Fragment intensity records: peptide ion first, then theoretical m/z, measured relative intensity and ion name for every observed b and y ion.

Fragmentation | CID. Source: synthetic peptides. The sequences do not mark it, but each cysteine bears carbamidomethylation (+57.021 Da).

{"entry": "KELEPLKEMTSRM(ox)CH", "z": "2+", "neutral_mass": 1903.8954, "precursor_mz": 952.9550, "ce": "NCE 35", "mzs": [875.420, 1405.638, 824.386, 1067.407, 838.503, 500.271, 703.323, 938.364, 1195.502, 807.324, 706.276, 967.546, 710.408, 1098.586, 1199.634, 767.844, 371.229, 1442.767, 597.324, 619.244, 1534.681, 463.143, 1749.833, 795.405, 1308.586, 1647.765, 721.887, 1286.666, 1589.803, 484.277, 654.797, 316.107, 1776.808, 598.254, 419.755], "intensities": [100, 99, 82, 52, 47, 40, 32, 31, 17, 17, 16, 14, 13, 11, 10, 10, 9, 9, 9, 8, 6, 6, 5, 5, 4, 3, 3, 3, 3, 2, 2, 1, 1, 1, 1], "ion": ["b14++", "y11", "y13++", "y8", "b7", "b4", "y11++", "y7", "y9", "y6", "y5", "b8", "b6", "b9", "b10", "y12++", "b3", "b12", "b5", "y4", "y12", "y3", "b14", "b13++", "y10", "y13", "b12++", "b11", "b13", "b8++", "y10++", "y2", "y14", "y9++", "b7++"]}

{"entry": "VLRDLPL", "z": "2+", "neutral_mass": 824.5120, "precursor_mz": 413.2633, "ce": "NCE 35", "mzs": [597.372, 347.716, 229.155, 613.367, 484.288, 213.160, 726.451, 342.239, 369.261, 299.190, 694.425, 457.266, 132.102, 363.729], "intensities": [100, 84, 74, 14, 3, 3, 3, 2, 2, 2, 1, 1, 1, 1], "ion": ["b5", "b6++", "y2", "y5", "b4", "b2", "y6", "y3", "b3", "b5++", "b6", "y4", "y1", "y6++"]}

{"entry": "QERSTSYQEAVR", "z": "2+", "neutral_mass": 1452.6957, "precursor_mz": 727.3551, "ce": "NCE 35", "mzs": [598.805, 1040.501, 1109.486, 852.385, 852.421, 345.164, 345.224, 1279.591, 953.469, 602.289, 602.326, 1180.523, 765.389, 590.765, 980.443, 663.326, 555.247, 474.267, 414.210, 689.321, 501.242, 258.108, 490.725, 274.187, 640.299, 426.696, 426.714, 383.198, 1196.602], "intensities": [100, 53, 43, 42, 42, 33, 33, 32, 25, 20, 20, 19, 18, 18, 13, 11, 10, 9, 8, 6, 4, 4, 4, 2, 2, 1, 1, 1, 1], "ion": ["y10++", "y9", "b9", "b7", "y7", "b6++", "y3", "b11", "y8", "b5", "y5", "b10", "y6", "b10++", "b8", "y11++", "b9++", "y4", "b3", "b6", "b4", "b2", "b8++", "y2", "b11++", "b7++", "y7++", "y6++", "y10"]}

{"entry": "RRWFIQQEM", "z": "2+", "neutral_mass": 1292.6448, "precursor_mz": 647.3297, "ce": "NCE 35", "mzs": [572.804, 508.283, 499.289, 444.254, 313.210, 407.159, 981.450, 887.500, 759.441, 535.218, 1137.551, 279.101, 795.371, 380.224, 323.682, 569.279, 1015.558], "intensities": [100, 23, 19, 16, 11, 7, 7, 7, 6, 6, 5, 5, 5, 3, 2, 2, 2], "ion": ["b8++", "b7++", "b3", "b6++", "b2", "y3", "y7", "b6", "b5", "y4", "y8", "y2", "y6", "b5++", "b4++", "y8++", "b7"]}

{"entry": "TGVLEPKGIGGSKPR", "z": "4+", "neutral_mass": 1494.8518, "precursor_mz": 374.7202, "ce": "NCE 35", "mzs": [465.609, 446.602, 413.579, 332.870, 498.801, 159.076, 619.864, 258.145, 563.322, 500.271, 386.227, 272.172, 272.664, 441.254, 601.342, 450.275, 301.174, 363.213, 175.119, 244.153, 487.299, 300.519, 505.287, 400.267, 544.320, 408.903, 201.119, 548.803, 597.324, 200.637, 725.419, 391.724, 771.447, 371.229, 1009.568, 661.377, 476.777, 375.884, 714.426, 669.399], "intensities": [100, 82, 58, 47, 9, 8, 6, 6, 4, 4, 3, 2, 2, 1, 1, 1, 1, 1, 1, 1, 1, 1, 1, 1, 1, 1, 1, 1, 1, 1, 1, 1, 1, 1, 1, 1, 1, 1, 1, 1], "ion": ["y14+++", "y13+++", "y12+++", "y10+++", "y10++", "b2", "y12++", "b3", "y11++", "b5", "y8++", "y2", "y5++", "b14+++", "y6", "y9++", "y6++", "b7++", "y1", "y4++", "y4", "y9+++", "b11++", "y3", "y5", "b13+++", "y6+++", "b12++", "b6", "y3++", "b7", "b8++", "y8", "b4", "b11", "b14++", "b10++", "y11+++", "y7", "y13++"]}

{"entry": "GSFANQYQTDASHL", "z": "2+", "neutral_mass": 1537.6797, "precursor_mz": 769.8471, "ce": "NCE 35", "mzs": [934.427, 643.305, 1176.528, 697.820, 588.768, 1062.485, 542.257, 605.268, 427.230, 896.390, 624.286, 704.300, 1112.464, 1247.565, 363.166, 356.193, 997.437, 477.209, 1183.501, 269.161, 292.129, 1270.533, 741.336, 531.746, 1394.634, 771.363, 467.717, 386.185, 768.331, 1407.592], "intensities": [100, 62, 60, 41, 36, 31, 26, 16, 16, 16, 14, 14, 14, 13, 9, 9, 8, 7, 6, 5, 5, 4, 3, 1, 1, 1, 1, 1, 1, 1], "ion": ["y8", "y6", "y10", "y12++", "y10++", "y9", "y5", "b6", "y4", "b8", "y11++", "b13++", "b10", "y11", "b4", "y3", "b9", "b5", "b11", "y2", "b3", "b12", "y13++", "y9++", "y12", "y7", "y8++", "y7++", "b7", "b13"]}

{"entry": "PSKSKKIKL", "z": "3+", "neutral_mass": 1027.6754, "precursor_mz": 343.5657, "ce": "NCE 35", "mzs": [449.298, 466.319, 422.803, 264.661, 157.097, 328.708, 132.102, 185.092, 251.192, 501.376, 373.281, 315.239, 313.187, 260.197, 716.503, 656.409, 528.314, 629.471, 187.144, 769.493], "intensities": [100, 91, 74, 56, 42, 26, 16, 14, 12, 12, 9, 7, 6, 6, 3, 3, 3, 2, 1, 1], "ion": ["b8++", "y8++", "y7++", "b5++", "b3++", "b6++", "y1", "b2", "y4++", "y4", "y3", "y5++", "b3", "y2", "y6", "b6", "b5", "y5", "y3++", "b7"]}

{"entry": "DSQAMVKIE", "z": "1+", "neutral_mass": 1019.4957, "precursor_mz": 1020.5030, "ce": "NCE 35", "mzs": [873.450, 632.271, 905.476, 533.202, 389.239, 760.366, 488.308, 402.162, 619.348, 690.385, 331.125, 818.444], "intensities": [100, 29, 18, 10, 8, 7, 4, 4, 2, 2, 1, 1], "ion": ["b8", "b6", "y8", "b5", "y3", "b7", "y4", "b4", "y5", "y6", "b3", "y7"]}

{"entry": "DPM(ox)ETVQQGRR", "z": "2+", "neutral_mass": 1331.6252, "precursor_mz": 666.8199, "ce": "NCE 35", "mzs": [560.780, 422.741, 487.262, 1158.521, 844.475, 644.359, 579.764, 489.165, 590.213, 516.300, 743.427, 973.517, 372.217, 689.281, 945.398, 360.122, 817.340, 388.242, 1002.420, 213.087, 331.220, 1120.553, 1217.606], "intensities": [100, 92, 35, 21, 18, 18, 13, 13, 10, 7, 7, 6, 6, 5, 5, 4, 4, 3, 2, 1, 1, 1, 1], "ion": ["y9++", "y7++", "y8++", "b10", "y7", "y5", "b10++", "b4", "b5", "y4", "y6", "y8", "y6++", "b6", "b8", "b3", "b7", "y3", "b9", "b2", "y2", "y9", "y10"]}